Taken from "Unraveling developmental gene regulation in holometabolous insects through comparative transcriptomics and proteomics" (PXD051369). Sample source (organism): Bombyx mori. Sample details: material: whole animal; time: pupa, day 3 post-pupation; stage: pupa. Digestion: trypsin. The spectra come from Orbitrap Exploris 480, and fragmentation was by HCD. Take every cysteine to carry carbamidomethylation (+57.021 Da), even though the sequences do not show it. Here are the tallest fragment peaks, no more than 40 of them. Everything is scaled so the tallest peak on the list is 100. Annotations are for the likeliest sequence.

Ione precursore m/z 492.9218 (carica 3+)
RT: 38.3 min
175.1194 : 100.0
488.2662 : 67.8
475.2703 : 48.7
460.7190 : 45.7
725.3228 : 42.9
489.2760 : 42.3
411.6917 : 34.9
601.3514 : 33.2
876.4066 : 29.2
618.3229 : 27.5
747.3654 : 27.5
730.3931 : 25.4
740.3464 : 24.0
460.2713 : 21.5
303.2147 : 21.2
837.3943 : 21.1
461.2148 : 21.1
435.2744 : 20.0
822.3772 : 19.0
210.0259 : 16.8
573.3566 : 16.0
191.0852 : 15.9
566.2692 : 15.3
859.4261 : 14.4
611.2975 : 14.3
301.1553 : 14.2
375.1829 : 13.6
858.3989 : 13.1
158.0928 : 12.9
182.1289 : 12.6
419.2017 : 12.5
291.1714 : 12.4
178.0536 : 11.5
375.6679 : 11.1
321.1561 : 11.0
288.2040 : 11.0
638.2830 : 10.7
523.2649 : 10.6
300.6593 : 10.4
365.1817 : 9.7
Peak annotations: 158.0928 [y1-NH3]; 175.1194 [y1]; 300.6593 [y5-H2O++]; 301.1553 [y5-NH3++]; 303.2147 [y2]; 365.1817 [y6-H2O++]; 375.1829 [b3]; 460.2713 [a4]; 488.2662 [b4]; 489.2760 [y4]; 573.3566 [a5]; 601.3514 [b5]; 618.3229 [y5]; 730.3931 [b6]; 747.3654 [y6]; 858.3989 [y7-H2O]; 876.4066 [y7]
Sequences that fit:
* RMSLIEEEGEKR | high
Error: +2.3 ppm
Matched intensity: 51%
Bonds covered: 8 of 11
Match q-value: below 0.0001
From protein: Alpha-1,4 glucan phosphorylase (100144545, B2CMB5)
Neutral mass: 1475.744 Da
Order not shown by the fragments: R1-S3, G9-E10